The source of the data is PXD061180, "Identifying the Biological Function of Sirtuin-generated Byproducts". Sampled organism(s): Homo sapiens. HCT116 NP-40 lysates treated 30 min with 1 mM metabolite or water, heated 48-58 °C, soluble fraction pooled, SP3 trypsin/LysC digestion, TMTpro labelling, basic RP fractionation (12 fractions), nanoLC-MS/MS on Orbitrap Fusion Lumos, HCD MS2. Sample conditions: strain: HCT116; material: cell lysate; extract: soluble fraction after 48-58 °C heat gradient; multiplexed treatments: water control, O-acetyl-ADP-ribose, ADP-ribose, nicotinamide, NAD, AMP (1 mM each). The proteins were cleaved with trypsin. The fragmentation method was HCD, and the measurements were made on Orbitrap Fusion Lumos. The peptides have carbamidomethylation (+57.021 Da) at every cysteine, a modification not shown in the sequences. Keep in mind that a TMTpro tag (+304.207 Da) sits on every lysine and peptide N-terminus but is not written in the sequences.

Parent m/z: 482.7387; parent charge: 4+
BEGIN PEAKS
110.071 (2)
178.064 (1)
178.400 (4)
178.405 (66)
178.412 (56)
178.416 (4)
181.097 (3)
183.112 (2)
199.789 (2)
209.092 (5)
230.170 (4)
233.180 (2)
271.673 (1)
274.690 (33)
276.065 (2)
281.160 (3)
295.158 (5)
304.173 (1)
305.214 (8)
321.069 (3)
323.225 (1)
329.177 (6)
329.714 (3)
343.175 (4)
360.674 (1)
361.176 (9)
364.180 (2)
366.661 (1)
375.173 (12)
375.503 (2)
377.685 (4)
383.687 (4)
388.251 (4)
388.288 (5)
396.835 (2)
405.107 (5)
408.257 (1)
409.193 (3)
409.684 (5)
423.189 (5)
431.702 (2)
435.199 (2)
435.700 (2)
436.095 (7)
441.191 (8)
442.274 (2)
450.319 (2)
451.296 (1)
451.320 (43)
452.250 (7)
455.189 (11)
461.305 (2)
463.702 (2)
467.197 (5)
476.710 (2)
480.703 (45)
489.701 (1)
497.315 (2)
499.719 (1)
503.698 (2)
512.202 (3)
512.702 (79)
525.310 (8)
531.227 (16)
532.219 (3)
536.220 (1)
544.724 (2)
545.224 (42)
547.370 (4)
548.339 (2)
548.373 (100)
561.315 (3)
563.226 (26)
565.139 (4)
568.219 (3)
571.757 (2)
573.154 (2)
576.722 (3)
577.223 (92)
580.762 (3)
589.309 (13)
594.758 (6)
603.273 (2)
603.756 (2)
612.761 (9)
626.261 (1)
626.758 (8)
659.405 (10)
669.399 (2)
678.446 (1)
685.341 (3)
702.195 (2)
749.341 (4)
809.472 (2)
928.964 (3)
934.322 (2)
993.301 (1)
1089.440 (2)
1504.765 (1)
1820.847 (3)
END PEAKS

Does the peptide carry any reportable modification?
Yes. To be listed: oxidation on M1.

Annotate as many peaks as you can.
451.32 y1 +K, 548.37 y2 +P, 274.69 y2^2, 388.25 y4^2 +VQ, 452.25 b1 +M(+15.99), 589.31 b2 +H, 295.16 b2^2, 749.34 b3 +C, 375.17 b3^2, 455.19 b4^2 +C, 512.70 b5^2 +D, 577.22 b6^2 +E, 626.76 b7^2 +V, 659.41 y3-NH3, 525.31 b2-CH4SO, 685.34 b3-CH4SO, 503.70 b5-H2O^2, 1089.44 b6-CH4SO, 568.22 b6-H2O^2, 561.32 a2, 276.07 internal-CD, 321.07 internal-CC, 405.11 internal-CDE, 436.10 internal-CCD, 565.14 internal-CCDE, 573.15 internal-HCCD, 110.07 H immonium, 305.21 intact tag

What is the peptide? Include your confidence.
M(+15.99)HCCDEVQPK [firm]

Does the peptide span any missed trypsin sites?
No, none.